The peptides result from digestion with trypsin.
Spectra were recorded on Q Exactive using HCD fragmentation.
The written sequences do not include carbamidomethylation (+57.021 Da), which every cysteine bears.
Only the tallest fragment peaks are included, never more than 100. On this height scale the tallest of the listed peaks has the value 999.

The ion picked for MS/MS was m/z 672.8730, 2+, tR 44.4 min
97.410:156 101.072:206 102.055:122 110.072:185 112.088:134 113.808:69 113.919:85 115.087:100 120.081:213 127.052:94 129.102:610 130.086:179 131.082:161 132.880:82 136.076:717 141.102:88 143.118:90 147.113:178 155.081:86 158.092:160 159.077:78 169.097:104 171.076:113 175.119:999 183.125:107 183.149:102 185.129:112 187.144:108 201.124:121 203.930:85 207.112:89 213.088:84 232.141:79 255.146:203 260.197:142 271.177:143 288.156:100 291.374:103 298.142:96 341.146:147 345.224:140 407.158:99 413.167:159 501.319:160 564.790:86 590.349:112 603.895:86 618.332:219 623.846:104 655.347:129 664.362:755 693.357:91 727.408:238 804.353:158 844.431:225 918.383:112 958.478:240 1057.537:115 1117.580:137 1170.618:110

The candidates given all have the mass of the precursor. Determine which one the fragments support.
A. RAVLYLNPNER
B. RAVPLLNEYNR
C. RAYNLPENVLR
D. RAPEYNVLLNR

C = RAYNLPENVLR.

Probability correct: 0.99
Peak identities:
175.119 → y1
501.319 → y4
727.408 → y6
1117.580 → y9
618.332 → b5
844.431 → b7
958.478 → b8
1057.537 → b9
1170.618 → b10
158.092 → y1-NH3
271.177 → y2-NH3
664.362 → precursor-NH3(2+)
341.146 → int. PEN
102.055 → imm E
112.088 → imm R-NH3
136.076 → imm Y